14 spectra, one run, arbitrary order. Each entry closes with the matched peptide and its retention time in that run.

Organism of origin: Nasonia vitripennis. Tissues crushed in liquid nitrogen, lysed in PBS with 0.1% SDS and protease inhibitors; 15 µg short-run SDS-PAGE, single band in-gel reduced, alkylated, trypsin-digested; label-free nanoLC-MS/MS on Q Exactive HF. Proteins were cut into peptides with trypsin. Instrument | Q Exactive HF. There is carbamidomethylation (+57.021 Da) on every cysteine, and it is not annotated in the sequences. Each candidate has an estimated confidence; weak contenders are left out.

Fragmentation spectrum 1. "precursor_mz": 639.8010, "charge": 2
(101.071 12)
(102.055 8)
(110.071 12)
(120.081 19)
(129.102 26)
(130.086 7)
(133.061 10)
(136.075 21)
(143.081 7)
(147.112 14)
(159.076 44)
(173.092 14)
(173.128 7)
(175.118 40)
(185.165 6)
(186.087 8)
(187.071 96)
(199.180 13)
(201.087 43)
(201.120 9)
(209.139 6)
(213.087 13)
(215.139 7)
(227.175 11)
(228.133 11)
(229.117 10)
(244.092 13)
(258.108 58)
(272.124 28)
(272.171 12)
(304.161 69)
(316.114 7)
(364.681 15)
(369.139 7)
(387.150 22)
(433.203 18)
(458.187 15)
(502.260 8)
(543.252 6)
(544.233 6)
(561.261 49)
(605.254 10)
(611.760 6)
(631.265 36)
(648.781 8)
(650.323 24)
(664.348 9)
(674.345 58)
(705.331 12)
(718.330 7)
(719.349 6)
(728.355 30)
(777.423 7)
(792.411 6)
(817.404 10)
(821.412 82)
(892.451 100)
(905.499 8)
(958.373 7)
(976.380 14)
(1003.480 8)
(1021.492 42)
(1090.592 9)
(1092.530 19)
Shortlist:
#1 DAAEAFIQEER | confident, 99%
Fragment matches:
101.071	Imm-Q
102.055	Imm-E
120.081	Imm-F
143.081	int AA
159.076	a2
173.092	int AE-CO
175.118	y1
187.071	b2
201.087	int AE
258.108	b3
272.124	int AAE
304.161	y2
369.139	b4-H2O
387.150	b4
433.203	y3
458.187	b5
543.252	y4-H2O
544.233	y4-NH3
561.261	y4
605.254	b6
674.345	y5
821.412	y6
892.451	y7
1003.480	y8-H2O
1021.492	y8
1092.530	y9
RT: 53.8 min

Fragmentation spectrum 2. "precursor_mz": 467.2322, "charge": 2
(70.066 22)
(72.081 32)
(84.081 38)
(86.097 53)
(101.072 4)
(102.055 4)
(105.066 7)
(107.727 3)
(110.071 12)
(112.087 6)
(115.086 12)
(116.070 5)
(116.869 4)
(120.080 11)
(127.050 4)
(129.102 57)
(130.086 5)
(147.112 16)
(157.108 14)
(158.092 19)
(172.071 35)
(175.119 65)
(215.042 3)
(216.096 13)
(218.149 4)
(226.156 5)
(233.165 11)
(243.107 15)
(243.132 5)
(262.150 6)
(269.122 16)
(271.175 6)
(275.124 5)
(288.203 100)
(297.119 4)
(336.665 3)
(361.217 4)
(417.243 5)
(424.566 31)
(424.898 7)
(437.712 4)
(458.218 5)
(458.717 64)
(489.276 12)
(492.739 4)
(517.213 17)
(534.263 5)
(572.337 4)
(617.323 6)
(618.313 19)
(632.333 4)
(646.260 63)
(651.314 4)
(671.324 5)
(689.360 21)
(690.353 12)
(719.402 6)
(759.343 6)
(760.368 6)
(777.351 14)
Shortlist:
#1 RCAEELR | confident, 99%
Fragment matches:
86.097	Imm-L/I
102.055	Imm-E
112.087	Imm-R-NH3
157.108	y1-H2O
158.092	y1-NH3
175.119	y1
243.132	int EL
271.175	y2-NH3
288.203	y2
417.243	y3
458.218	precursor-H2O^2+
458.717	precursor-NH3^2+
517.213	b4
617.323	y5
646.260	b5
759.343	b6
777.351	y6
RT: 10.8 min

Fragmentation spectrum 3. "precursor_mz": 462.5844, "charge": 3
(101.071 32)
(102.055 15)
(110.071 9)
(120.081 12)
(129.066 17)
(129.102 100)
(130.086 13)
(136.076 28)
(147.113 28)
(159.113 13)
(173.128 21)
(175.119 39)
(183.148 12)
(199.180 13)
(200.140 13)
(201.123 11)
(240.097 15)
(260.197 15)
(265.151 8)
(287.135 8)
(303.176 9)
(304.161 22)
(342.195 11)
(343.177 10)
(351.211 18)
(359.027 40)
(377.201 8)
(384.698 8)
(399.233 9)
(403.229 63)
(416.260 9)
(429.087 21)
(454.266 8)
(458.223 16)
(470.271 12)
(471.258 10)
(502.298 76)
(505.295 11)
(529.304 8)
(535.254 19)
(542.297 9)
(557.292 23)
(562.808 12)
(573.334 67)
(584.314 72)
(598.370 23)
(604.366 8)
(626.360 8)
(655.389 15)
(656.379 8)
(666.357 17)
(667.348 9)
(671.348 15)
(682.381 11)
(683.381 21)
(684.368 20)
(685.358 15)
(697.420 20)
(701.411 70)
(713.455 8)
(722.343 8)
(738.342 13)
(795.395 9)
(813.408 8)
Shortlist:
#1 AKEEVQQAVVER | confident, 99%
Fragment matches:
101.071	Imm-Q
102.055	Imm-E
175.119	y1
200.140	b2
287.135	y2-NH3
304.161	y2
342.195	y6-H2O^2+
343.177	b6^2+
403.229	y3
458.223	b4
502.298	y4
557.292	b5
573.334	y5
683.381	y6-H2O
684.368	y6-NH3
795.395	b7-H2O
813.408	b7
RT: 19.8 min

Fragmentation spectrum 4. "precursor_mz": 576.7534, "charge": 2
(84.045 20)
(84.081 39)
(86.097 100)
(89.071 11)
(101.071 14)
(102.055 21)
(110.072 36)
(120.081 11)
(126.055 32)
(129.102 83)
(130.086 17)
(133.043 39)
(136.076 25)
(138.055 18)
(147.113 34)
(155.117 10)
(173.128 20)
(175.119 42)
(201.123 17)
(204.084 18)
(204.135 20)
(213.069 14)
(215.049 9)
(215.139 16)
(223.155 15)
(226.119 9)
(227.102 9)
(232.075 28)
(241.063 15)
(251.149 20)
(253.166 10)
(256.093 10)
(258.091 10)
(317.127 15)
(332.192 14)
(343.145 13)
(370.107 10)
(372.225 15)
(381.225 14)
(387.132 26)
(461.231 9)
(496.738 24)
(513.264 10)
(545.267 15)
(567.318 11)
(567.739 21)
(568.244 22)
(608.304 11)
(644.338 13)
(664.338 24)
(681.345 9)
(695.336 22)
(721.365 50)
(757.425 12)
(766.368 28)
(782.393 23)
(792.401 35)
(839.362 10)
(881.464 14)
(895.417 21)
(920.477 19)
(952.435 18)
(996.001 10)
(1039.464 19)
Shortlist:
#1 CPEASFEQGK | confident, 99%
Fragment matches:
84.045	Imm-E-H2O
84.081	Imm-K-NH3
101.071	Imm-Q
102.055	Imm-E
120.081	Imm-F
129.102	y1-H2O
130.086	y1-NH3
133.043	a1
147.113	y1
204.135	y2
258.091	b2
332.192	y3
387.132	b3
461.231	y4
496.738	y9^2+
568.244	precursor-NH3^2+
608.304	y5
695.336	y6
766.368	y7
895.417	y8
Looks chimeric with: ISCAGPQTYR [z=2] - y1 175.119, b2 201.123, y5 664.338, y6 721.365, y7 792.401, y8 952.435, y9 1039.464
RT: 23.8 min

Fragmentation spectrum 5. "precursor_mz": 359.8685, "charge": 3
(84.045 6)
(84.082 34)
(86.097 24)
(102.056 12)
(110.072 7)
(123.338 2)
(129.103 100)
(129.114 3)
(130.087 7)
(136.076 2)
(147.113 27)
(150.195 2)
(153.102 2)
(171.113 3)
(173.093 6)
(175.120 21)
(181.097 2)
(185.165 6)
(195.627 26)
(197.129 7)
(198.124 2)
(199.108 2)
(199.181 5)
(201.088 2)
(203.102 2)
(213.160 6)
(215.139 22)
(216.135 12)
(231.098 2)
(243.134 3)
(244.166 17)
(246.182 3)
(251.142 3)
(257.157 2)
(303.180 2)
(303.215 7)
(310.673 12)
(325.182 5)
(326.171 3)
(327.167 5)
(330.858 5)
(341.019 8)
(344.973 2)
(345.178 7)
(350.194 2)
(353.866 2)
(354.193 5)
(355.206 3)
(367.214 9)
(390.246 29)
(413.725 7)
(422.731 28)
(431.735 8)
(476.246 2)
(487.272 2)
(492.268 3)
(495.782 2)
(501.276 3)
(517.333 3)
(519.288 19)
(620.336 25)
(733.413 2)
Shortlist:
#1 SKELTESKR | confident, 99%
Fragment matches:
84.045	Imm-E-H2O
84.082	Imm-K-NH3
86.097	Imm-L/I
102.056	Imm-E
129.114	Imm-R
173.093	b3^2+
175.120	y1
195.627	y3^2+
197.129	int LT-H2O
198.124	b2-H2O
199.108	b2-NH3
203.102	int TE-CO
215.139	int LT
216.135	b2
231.098	int TE
243.134	int EL
251.142	y4-H2O^2+
303.215	y2
310.673	y5^2+
327.167	b3-H2O
330.858	y8^3+
345.178	b3
353.866	precursor-H2O^3+
354.193	precursor-NH3^3+
367.214	y6^2+
390.246	y3
422.731	y7-H2O^2+
431.735	y7^2+
487.272	y8-NH3^2+
495.782	y8^2+
501.276	y4-H2O
519.288	y4
620.336	y5
733.413	y6
RT: 4.3 min

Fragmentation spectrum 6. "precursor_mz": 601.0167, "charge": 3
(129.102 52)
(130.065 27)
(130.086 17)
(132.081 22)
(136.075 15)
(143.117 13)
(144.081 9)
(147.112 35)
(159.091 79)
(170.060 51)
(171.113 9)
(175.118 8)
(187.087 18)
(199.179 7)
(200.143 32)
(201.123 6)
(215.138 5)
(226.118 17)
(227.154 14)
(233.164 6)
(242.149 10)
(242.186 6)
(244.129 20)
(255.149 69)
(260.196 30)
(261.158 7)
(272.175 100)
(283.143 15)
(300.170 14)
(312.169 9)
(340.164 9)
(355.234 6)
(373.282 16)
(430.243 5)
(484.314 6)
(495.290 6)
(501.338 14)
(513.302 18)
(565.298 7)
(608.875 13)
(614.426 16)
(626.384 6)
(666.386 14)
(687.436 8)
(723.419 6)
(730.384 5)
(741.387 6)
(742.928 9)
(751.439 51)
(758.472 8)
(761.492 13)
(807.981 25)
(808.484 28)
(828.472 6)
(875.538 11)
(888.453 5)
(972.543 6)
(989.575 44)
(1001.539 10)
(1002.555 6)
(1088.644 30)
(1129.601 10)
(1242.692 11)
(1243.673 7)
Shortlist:
#1 WLGLDKVNNFLQIIK | confident, 99%
Fragment matches:
129.102	y1-H2O
130.086	y1-NH3
143.117	int LG-CO
147.112	y1
159.091	Imm-W
171.113	int LG
233.164	int FL-CO
242.149	int LQ
242.186	y2-H2O
244.129	int DK
260.196	y2
261.158	int FL
272.175	a2
300.170	b2
355.234	int LQI
373.282	y3
484.314	y4-NH3
495.290	y8^2+
501.338	y4
608.875	y10^2+
614.426	y5
666.386	y11^2+
742.928	y13-NH3^2+
751.439	y13^2+
761.492	y6
807.981	y14^2+
808.484	y14^2+ isotope
875.538	y7
972.543	y8-NH3
989.575	y8
1088.644	y9
RT: 85.1 min

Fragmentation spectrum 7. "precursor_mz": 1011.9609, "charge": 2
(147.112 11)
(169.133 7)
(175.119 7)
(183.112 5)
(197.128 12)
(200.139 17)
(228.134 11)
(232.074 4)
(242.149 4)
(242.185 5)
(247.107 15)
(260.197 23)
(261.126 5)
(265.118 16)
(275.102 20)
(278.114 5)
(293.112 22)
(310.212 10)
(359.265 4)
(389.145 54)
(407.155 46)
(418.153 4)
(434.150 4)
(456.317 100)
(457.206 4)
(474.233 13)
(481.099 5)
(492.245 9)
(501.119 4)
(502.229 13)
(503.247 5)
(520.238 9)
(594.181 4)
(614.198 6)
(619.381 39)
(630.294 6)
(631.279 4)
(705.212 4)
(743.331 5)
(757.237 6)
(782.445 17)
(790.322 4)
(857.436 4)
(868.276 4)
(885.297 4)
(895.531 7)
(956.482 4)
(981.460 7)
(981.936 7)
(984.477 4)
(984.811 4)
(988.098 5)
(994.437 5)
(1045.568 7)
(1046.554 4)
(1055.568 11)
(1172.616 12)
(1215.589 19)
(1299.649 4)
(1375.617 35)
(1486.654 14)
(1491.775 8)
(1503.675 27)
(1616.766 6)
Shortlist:
#1 EYNIQCCCLYYPVLK | confident, 99%
Fragment matches:
147.112	y1
169.133	int PV-CO
197.128	int PV
200.139	int NI-CO
228.134	int NI
242.149	int IQ
242.185	y2-H2O
260.197	y2
265.118	a2
275.102	b2-H2O
278.114	int YN
293.112	b2
310.212	int PVL
359.265	y3
389.145	b3-H2O
407.155	b3
434.150	int CCL
456.317	y4
481.099	int CCC
492.245	a4
502.229	b4-H2O
520.238	b4
594.181	int CCCL
619.381	y5
782.445	y6
790.322	b6-H2O
895.531	y7
1215.589	y9
1375.617	y10
1486.654	y11-NH3
1503.675	y11
1616.766	y12
RT: 77.4 min

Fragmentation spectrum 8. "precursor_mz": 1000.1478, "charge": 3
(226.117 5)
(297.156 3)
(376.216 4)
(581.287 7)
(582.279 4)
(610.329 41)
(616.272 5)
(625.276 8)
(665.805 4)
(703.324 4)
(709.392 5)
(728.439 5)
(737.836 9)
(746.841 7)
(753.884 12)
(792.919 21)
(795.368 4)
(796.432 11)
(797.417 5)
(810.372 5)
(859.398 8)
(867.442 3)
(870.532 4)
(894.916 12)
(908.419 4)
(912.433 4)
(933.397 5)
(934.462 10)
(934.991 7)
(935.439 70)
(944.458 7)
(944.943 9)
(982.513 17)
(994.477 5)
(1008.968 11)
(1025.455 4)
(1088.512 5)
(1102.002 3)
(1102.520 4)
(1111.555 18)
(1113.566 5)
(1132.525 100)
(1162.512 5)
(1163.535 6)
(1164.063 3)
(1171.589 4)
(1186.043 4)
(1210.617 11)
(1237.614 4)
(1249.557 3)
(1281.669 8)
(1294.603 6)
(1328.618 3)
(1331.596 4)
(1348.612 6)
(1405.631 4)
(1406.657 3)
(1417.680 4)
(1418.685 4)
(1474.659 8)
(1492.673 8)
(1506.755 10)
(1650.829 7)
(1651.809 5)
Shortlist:
#1 VGSVDSQHSQHSVGSPQAVEWSVPHQTK | confident, 99%
Fragment matches:
226.117	b3-H2O
297.156	y5-NH3^2+
376.216	y3
610.329	y5
616.272	b12-H2O^2+
625.276	b12^2+
665.805	b13-H2O^2+
703.324	b14^2+
709.392	y6
737.836	b15-H2O^2+
746.841	b15^2+
753.884	y13^2+
795.368	b16^2+
796.432	y7
797.417	y14^2+
810.372	b8
859.398	b17^2+
894.916	b18^2+
935.439	b19-H2O^2+
944.458	b19^2+
982.513	y8
994.477	precursor-NH3^3+
1008.968	b20^2+
1025.455	b10
1102.002	b21^2+
1111.555	y9
1162.512	b11
1186.043	b23-H2O^2+
1210.617	y10
1249.557	b12
1281.669	y11
1328.618	y24^2+
1331.596	b13-NH3
1348.612	b13
1405.631	b14
1417.680	b27-H2O^2+
1474.659	b15-H2O
1492.673	b15
1506.755	y13
1650.829	y15
RT: 35.7 min

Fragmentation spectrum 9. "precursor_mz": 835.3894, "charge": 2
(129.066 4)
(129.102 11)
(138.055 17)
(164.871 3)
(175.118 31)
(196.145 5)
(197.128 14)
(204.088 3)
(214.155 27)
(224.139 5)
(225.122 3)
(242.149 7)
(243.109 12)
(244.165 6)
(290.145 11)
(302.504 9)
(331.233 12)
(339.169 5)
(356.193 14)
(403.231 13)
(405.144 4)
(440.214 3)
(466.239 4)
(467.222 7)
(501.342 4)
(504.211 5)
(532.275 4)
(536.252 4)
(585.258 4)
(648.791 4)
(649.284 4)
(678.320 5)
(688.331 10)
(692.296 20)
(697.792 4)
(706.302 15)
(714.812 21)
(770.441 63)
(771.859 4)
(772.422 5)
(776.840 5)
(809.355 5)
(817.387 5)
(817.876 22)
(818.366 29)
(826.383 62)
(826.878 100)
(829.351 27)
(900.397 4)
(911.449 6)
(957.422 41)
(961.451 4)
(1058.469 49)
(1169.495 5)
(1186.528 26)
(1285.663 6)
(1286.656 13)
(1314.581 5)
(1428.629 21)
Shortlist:
#1 QINQQTGAHCELDR | confident, 99%
Fragment matches:
129.066	int GA
175.118	y1
214.155	a2
224.139	b2-H2O
225.122	b2-NH3
242.149	b2
243.109	int NQ
290.145	y2
339.169	b3-NH3
356.193	b3
403.231	y3
466.239	b4-H2O
467.222	b4-NH3
532.275	y4
585.258	y10-NH3^2+
648.791	y11-H2O^2+
649.284	y11-NH3^2+
692.296	y5
706.302	y12-NH3^2+
714.812	y12^2+
826.383	precursor-H2O^2+
826.878	precursor-NH3^2+
829.351	y6
900.397	y7
957.422	y8
961.451	b9-NH3
1058.469	y9
1169.495	y10-NH3
1186.528	y10
1314.581	y11
1428.629	y12
RT: 19.2 min

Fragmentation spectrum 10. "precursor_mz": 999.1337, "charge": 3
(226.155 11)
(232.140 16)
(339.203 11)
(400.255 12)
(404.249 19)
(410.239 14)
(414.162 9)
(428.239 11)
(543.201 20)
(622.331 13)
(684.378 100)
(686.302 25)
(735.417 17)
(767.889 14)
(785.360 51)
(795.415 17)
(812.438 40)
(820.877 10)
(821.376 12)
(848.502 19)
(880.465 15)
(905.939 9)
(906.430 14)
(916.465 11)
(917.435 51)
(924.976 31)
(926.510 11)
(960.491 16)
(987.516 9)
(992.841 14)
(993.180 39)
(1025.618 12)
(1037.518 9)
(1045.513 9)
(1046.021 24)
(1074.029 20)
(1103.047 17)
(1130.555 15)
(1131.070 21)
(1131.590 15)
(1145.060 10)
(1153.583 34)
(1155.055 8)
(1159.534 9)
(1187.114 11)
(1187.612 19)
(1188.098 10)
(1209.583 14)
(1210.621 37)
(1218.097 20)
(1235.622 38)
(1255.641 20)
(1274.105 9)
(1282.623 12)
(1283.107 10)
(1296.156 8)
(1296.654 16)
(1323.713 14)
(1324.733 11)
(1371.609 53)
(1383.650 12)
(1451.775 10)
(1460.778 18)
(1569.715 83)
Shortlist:
#1 ETSNEETNGNAPYHQLGNNIQPNQIGR | confident, 99%
Fragment matches:
232.140	y2
339.203	int IQP
414.162	b4-H2O
543.201	b5-H2O
684.378	y6
795.415	y7-NH3
812.438	y7
916.465	y16-NH3^2+
924.976	y16^2+
960.491	y17^2+
1037.518	y19-NH3^2+
1046.021	y19^2+
1103.047	y20^2+
1145.060	y21-NH3^2+
1153.583	y21^2+
1209.583	y22-NH3^2+
1210.621	y11
1218.097	y22^2+
1274.105	y23-NH3^2+
1282.623	y23^2+
1323.713	y12
1451.775	y13
Looks chimeric with: SVLGAPTPDNQPSGADTVDR [z=2] - y9 917.435, y11 1159.534, y13 1371.609, y15 1569.715
RT: 45.6 min

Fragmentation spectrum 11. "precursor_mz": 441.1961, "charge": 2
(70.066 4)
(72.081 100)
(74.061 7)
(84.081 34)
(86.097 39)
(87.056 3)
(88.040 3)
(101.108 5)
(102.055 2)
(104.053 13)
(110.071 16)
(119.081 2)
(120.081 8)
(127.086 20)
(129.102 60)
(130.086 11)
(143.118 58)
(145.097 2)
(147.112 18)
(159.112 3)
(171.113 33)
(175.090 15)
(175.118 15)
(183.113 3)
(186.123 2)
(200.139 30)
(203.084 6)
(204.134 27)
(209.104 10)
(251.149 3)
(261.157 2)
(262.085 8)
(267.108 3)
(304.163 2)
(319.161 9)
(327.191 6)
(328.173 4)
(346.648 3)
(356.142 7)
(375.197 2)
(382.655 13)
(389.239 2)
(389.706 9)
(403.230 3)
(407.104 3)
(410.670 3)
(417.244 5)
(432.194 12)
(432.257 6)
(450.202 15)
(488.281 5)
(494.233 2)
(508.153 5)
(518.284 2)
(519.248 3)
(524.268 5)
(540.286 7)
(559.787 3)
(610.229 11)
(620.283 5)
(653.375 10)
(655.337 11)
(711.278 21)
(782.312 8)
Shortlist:
#1 VATCMDGK | confident, 99%
Fragment matches:
72.081	Imm-V
74.061	Imm-T
84.081	Imm-K-NH3
88.040	Imm-D
101.108	Imm-K
104.053	Imm-M
129.102	y1-H2O
130.086	y1-NH3
143.118	a2
147.112	y1
171.113	b2
186.123	y2-H2O
204.134	y2
262.085	int TC
319.161	y3
356.142	y6^2+
382.655	y7-H2O^2+
407.104	int CMD
432.194	b4
450.202	y4
508.153	int TCMD
610.229	y5
711.278	y6
782.312	y7
Looks chimeric with: NIHEIEK [z=2] - y3 389.239, b4 494.233, y4 518.284, y5 655.337
RT: 13.7 min

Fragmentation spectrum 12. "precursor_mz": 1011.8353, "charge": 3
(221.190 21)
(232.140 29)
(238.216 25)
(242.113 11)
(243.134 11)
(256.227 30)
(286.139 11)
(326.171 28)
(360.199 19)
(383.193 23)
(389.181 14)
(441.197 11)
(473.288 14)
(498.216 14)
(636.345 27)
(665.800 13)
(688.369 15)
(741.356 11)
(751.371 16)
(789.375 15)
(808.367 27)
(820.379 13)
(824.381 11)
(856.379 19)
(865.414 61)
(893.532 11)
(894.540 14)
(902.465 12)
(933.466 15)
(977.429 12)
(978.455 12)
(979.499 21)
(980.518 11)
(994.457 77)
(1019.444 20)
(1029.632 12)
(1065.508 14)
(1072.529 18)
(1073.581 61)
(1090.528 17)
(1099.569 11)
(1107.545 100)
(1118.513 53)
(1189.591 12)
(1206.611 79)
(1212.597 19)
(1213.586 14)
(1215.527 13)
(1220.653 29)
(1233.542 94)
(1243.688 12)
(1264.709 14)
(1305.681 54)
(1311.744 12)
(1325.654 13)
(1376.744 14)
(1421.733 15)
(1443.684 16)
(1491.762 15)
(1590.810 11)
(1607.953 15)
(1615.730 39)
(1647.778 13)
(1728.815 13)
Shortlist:
#1 DFIDHLDYVDPIDGIVVIENDYLQGR | confident, 99%
Fragment matches:
232.140	y2
243.134	int IE
286.139	int IDG
326.171	int DPI
360.199	y3
383.193	int PIDG
441.197	int DPID
473.288	y4
636.345	y5
665.800	b11^2+
741.356	b6
751.371	y6
808.367	b14^2+
856.379	b7
865.414	y7
977.429	y8-NH3
994.457	y8
1019.444	b8
1090.528	y9-NH3
1107.545	y9
1118.513	b9
1189.591	y10-NH3
1206.611	y10
1215.527	b10-H2O
1233.542	b10
1305.681	y11
1443.684	b12
1590.810	y14
1615.730	b14
1728.815	b15
RT: 90.4 min

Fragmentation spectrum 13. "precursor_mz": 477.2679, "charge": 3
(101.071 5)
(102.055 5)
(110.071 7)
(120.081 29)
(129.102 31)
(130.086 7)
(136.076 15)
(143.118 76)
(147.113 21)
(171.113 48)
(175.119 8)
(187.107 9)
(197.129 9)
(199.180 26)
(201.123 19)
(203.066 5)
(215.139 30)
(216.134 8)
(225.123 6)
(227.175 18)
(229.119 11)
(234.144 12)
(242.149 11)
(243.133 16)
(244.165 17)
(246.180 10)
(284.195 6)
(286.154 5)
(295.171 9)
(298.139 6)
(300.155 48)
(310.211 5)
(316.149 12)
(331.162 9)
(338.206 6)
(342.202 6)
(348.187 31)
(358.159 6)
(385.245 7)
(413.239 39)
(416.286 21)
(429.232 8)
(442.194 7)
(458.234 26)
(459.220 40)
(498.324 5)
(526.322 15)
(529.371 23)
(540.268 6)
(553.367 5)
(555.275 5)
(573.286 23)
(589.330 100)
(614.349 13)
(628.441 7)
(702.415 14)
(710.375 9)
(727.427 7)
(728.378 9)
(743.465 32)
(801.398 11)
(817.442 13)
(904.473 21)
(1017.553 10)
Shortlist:
#1 AVEILSDIIQNSK | confident, 99%
Fragment matches:
101.071	Imm-Q
102.055	Imm-E
129.102	y1-H2O
130.086	y1-NH3
143.118	a2
147.113	y1
171.113	b2
199.180	int IL-CO
201.123	int LS
203.066	int SD
215.139	int EI-CO
216.134	y2-H2O
225.123	int EI-H2O
227.175	int IL
229.119	int VE
234.144	y2
242.149	int IQ
243.133	int EI
295.171	y5^2+
298.139	int LSD-H2O
300.155	b3
316.149	int LSD
331.162	y3-NH3
342.202	int VEI
348.187	y3
385.245	a4
413.239	b4
429.232	int ILSD
458.234	y4-H2O
459.220	y4-NH3
498.324	a5
526.322	b5
589.330	y5
702.415	y6
710.375	b7-H2O
728.378	b7
817.442	y7
904.473	y8
1017.553	y9
Looks chimeric with: SKDELIDVLGIVK [z=3] - y2 246.180, y4 416.286, y5 529.371, b5 573.286, y6 628.441, y7 743.465, b7 801.398
RT: 78.2 min

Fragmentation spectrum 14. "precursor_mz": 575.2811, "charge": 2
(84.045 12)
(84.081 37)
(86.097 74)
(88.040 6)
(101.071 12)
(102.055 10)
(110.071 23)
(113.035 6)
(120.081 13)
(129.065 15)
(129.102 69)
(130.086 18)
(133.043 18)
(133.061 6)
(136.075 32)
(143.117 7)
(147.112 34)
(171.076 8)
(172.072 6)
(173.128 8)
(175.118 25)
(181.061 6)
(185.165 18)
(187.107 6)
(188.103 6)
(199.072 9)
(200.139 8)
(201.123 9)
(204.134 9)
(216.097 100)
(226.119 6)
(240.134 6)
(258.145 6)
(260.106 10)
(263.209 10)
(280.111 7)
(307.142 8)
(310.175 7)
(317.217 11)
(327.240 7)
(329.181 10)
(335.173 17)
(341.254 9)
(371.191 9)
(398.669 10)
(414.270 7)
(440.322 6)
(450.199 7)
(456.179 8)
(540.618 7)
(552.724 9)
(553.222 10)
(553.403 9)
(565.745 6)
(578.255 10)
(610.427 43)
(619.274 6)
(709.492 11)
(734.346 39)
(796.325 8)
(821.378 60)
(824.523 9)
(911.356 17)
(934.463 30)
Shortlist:
#1 TNLSGVQDGMK | confident, 99%
Fragment matches:
84.045	Imm-Q-NH3
84.081	Imm-K-NH3
86.097	Imm-L/I
88.040	Imm-D
101.071	Imm-Q
129.102	y1-H2O
130.086	y1-NH3
147.112	y1
188.103	a2
199.072	b2-NH3
216.097	b2
240.134	int LSG-H2O
258.145	int LSG
329.181	b3
335.173	y3
450.199	y4
578.255	y5
734.346	y7
821.378	y8
934.463	y9
RT: 30.4 min